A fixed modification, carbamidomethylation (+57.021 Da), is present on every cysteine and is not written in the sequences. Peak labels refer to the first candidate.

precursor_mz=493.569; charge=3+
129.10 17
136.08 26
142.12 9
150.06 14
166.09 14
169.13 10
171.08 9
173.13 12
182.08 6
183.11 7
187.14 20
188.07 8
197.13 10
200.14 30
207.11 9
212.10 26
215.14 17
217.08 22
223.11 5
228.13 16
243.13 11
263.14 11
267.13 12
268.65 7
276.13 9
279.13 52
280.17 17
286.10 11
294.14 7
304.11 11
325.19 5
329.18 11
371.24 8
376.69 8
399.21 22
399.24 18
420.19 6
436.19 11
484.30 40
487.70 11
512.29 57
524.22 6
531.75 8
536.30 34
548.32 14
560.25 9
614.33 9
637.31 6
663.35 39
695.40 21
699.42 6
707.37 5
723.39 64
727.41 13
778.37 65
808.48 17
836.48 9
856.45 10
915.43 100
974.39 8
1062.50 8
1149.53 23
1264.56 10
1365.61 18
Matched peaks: y1 +Y (182.08) | y2 +P (279.13) | y4 +RL (548.32) | y5 +D (663.35) | y6 +D (778.37) | y7 +H (915.43) | y8 +F (1062.50) | y8(2+) (531.75) | y9 +S (1149.53) | y10 +D (1264.56) | y11 +T (1365.61) | b2 +IT (215.14) | b2-H2O (197.13) | a2 (187.14) | int TDS-H2O (286.10) | int TDS (304.11) | int HDDR (524.22) | imm Y (136.08)
Assignment: ITDSFHDDRLPY
Certainty: 99%
Not ruled out: none found
Mods: none
Monoisotopic mass: 1477.6838 Da
Intensity explained: 39%
Backbone bonds with an ion: 10 of 11
Organism: Caenorhabditis elegans
Measured neutral mass: 1477.685 Da
Residues the ladder does not order: R9-L10

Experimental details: The sample under study is from Caenorhabditis elegans. The proteins had been digested by chymotrypsin.